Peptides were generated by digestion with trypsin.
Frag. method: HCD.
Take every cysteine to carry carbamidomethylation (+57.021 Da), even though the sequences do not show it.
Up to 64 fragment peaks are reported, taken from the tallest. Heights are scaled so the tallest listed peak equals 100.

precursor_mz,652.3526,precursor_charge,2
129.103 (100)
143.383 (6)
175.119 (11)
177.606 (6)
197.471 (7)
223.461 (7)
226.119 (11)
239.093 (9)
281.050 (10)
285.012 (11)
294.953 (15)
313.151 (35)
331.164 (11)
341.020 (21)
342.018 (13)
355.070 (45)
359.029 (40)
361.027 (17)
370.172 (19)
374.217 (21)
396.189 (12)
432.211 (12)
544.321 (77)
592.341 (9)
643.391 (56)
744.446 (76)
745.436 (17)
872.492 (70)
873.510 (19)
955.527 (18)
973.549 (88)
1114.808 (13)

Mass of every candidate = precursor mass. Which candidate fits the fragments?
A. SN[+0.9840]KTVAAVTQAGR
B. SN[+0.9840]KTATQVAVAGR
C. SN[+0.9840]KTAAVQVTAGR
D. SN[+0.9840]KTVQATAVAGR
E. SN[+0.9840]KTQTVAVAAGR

SN[+0.9840]KTQTVAVAAGR (E). b and y ion matches: 5 for A, 5 for B, 5 for C, 5 for D and 9 for E.

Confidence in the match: 0.99
Annotated peaks: y10 (973.549) | y6 (544.321) | y8 (744.446) | y9 (872.492) | y7 (643.391) | b3-H2O (313.151) | y4 (374.217) | y10-H2O (955.527) | b4 (432.211) | y1 (175.119) | b3 (331.164)